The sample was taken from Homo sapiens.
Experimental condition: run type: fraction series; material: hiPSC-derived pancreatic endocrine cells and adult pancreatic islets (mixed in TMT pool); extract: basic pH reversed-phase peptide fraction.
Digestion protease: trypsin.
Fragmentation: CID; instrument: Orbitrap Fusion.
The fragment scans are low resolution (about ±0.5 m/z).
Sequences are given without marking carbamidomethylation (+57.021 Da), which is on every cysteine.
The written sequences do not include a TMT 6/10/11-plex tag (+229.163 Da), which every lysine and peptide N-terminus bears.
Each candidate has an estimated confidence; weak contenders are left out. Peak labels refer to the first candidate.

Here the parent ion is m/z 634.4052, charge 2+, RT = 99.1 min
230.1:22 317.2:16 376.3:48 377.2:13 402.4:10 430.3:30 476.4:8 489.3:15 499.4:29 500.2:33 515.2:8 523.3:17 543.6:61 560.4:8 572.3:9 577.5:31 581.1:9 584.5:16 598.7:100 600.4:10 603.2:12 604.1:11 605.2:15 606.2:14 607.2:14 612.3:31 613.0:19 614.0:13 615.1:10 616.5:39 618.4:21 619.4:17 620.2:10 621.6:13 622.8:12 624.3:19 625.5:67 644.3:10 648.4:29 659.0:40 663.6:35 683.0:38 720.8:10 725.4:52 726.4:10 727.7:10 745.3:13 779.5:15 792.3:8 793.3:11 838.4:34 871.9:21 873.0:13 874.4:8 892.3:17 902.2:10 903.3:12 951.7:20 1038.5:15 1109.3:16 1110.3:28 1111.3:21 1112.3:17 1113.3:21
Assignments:
m/z 317.2: b1
m/z 376.3: y1
m/z 377.2: y1 isotope
m/z 402.4: a2
m/z 430.3: b2
m/z 476.4: y6++
m/z 515.2: a3
m/z 523.3: y2
m/z 543.6: b3
m/z 624.3: y3
m/z 625.5: precursor-H2O++
m/z 644.3: b4
m/z 725.4: y4
m/z 726.4: y4 isotope
m/z 745.3: b5
m/z 838.4: y5
m/z 951.7: y6
Best candidate: SLLTTFK
Estimated confidence: 0.99
Other possibilities: -
Mods: only the fixed ones; Precursor mass error: +0.4 ppm; Explained intensity: 32%; Bonds covered: 6 of 6; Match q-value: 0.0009; Source protein: Terminal uridylyltransferase 7 (TUT7, Q5VYS8); Location: 1262-1268; Order not fixed by the main ion series: none